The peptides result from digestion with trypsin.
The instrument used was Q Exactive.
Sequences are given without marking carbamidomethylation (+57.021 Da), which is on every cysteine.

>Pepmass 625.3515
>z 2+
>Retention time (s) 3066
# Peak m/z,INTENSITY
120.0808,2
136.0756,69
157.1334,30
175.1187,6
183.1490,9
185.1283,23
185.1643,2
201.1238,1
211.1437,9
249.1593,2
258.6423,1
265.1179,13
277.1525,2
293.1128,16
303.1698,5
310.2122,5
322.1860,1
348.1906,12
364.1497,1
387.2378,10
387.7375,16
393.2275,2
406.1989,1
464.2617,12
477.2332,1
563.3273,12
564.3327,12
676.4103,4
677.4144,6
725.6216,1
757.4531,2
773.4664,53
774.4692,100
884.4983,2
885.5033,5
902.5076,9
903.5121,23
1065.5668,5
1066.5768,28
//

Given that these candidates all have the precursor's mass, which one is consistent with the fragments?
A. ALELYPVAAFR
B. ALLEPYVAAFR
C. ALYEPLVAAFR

Choice C (ALYEPLVAAFR).

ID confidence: 99%
Ions assigned:
- y1, 175.1187
- y2, 322.1860
- y3, 393.2275
- y4, 464.2617
- y5, 563.3273
- y6, 676.4103
- y7, 773.4664
- y7++, 387.2378
- y8, 902.5076
- y9, 1065.5668
- b2, 185.1283
- b3, 348.1906
- b4, 477.2332
- y8-H2O, 884.4983
- a2, 157.1334
- internal-PL-CO, 183.1490
- internal-PL, 211.1437
- internal-LY-CO, 249.1593
- internal-YE-CO, 265.1179
- internal-LY, 277.1525
- internal-YE, 293.1128
- internal-PLV, 310.2122
- internal-LYE, 406.1989
- Imm-F, 120.0808
- Imm-Y, 136.0756